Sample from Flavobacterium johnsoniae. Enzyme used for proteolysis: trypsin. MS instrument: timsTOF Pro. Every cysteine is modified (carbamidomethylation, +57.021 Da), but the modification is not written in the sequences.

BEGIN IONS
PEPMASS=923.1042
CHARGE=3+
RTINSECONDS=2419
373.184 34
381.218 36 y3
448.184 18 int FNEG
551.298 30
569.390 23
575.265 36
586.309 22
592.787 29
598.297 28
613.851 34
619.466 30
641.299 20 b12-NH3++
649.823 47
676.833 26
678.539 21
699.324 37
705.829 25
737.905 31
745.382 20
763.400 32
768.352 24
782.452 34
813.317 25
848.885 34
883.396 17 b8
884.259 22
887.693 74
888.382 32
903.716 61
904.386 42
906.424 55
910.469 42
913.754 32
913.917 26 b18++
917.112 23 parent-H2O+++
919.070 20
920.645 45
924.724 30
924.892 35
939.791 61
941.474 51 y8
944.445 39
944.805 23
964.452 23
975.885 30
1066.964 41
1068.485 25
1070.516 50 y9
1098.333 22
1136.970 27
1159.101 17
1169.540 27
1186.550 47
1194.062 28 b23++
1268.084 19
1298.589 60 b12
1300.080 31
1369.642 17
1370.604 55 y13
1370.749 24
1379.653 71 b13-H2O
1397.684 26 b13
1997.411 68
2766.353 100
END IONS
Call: GINPNHSYNTISVGGN[Deamidated]AEFNEGIFSK
Est. probability: 0.45
Other contenders: GINPNHSYNTISVGGNAEFNEGIFSK at M+1, 0.05; none of these, 0.50
The extra dalton could be deamidation or an isotope peak.